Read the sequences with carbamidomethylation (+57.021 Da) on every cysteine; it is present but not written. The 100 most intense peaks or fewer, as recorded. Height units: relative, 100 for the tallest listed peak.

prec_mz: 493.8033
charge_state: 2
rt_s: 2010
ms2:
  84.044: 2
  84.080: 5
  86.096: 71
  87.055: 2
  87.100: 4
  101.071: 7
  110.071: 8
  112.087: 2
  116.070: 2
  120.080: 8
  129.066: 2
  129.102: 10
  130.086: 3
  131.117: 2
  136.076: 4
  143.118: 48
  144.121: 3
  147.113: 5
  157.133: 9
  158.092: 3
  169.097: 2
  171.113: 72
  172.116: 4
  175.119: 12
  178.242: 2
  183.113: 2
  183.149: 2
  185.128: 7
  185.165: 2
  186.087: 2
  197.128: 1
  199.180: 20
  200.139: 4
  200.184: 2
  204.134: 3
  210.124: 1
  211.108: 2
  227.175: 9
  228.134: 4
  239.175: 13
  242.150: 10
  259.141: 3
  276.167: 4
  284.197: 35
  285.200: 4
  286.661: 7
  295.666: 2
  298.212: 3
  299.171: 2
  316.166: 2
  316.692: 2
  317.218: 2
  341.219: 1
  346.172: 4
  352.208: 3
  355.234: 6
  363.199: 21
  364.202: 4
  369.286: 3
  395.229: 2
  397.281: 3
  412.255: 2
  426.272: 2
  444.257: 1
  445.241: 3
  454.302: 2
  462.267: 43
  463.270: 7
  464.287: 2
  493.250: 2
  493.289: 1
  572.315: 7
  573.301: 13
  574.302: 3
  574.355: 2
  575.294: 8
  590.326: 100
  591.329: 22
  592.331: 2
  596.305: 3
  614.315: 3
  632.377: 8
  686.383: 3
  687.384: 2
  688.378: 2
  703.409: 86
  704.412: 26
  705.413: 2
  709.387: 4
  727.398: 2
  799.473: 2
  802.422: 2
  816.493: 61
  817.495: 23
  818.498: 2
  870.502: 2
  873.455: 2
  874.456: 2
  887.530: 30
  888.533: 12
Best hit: VALLQVSTR
Estimated probability: 0.99
Modifications: none; Molecular formula: C43H79N13O13; Monoisotopic mass: 985.5920 Da; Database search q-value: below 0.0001; Measured neutral mass: 985.592 Da; Stretches of unproven order: none
Interpreted peaks:
84.044,Imm-Q-NH3
86.096,Imm-L/I
87.100,Imm-L/I+i
101.071,Imm-Q
112.087,Imm-R-NH3
143.118,a2
144.121,a2+i
157.133,int. AL-CO
158.092,y1-NH3
171.113,b2
172.116,b2+i
175.119,y1
185.128,int. AL
199.180,int. LL-CO
200.139,int. QV-CO
200.184,int. LL-CO+i
227.175,int. LL
228.134,int. QV
242.150,int. LQ
259.141,y2-NH3
276.167,y2
284.197,b3
285.200,b3+i
286.661,y5-H2O²⁺
295.666,y5²⁺
298.212,int. ALL
341.219,int. LQV
346.172,y3-NH3
352.208,y6²⁺
355.234,int. LLQ
363.199,y3
364.202,y3+i
369.286,a4
397.281,b4
426.272,int. ALLQ
444.257,y4-H2O
445.241,y4-NH3
454.302,int. LLQV
462.267,y4
463.270,y4+i
572.315,y5-H2O
573.301,y5-NH3
574.302,y5-NH3+i
590.326,y5
591.329,y5+i
592.331,y5+2i
686.383,y6-NH3
687.384,y6-NH3+i
703.409,y6
704.412,y6+i
705.413,y6+2i
799.473,y7-NH3
816.493,y7
817.495,y7+i
818.498,y7+2i
870.502,y8-NH3
887.530,y8
888.533,y8+i

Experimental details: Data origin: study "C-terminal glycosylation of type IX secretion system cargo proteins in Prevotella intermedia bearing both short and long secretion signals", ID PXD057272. The sample derives from Prevotella intermedia ATCC 25611 = DSM 20706. Experimental condition: strain: ATCC 25611; medium: brain-heart infusion and tryptic soy broth with hemin, vitamin K and cysteine; time: 24 h growth. Proteins were cut into peptides with trypsin. Instrument | Orbitrap Fusion Lumos.